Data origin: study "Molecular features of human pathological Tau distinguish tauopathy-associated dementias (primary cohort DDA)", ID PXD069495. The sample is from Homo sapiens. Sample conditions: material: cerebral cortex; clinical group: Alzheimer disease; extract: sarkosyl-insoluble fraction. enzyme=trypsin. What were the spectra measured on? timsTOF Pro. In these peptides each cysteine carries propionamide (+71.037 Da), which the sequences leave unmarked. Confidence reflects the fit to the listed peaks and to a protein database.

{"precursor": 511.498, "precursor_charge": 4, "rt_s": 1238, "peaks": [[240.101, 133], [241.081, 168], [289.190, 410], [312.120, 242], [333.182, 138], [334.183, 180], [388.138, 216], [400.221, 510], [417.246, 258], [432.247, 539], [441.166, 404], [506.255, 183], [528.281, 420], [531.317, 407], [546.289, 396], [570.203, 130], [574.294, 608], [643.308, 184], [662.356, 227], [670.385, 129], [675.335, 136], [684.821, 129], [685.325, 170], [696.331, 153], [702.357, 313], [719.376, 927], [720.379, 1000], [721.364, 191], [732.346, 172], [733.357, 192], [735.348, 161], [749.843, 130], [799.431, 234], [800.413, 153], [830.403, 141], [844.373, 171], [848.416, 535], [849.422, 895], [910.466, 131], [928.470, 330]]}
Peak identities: y3 +AAK = 289.19, y4 +Q = 417.25, y5 +E = 546.29, y6 +E = 675.34, y7 +G = 732.35, b3 +(pyro)-EAE = 312.12, b4 +E = 441.17, b5 +E = 570.20, b13^2 = 684.82, y4-17 = 400.22, y5-18 = 528.28, int(EEE) = 388.14, b13^2 isotope = 685.33
Shortlist: {"(pyro)-EAEEEEKKVEGAGEEQAAK": "35%"}
Precursor neutral mass: 2041.963 Da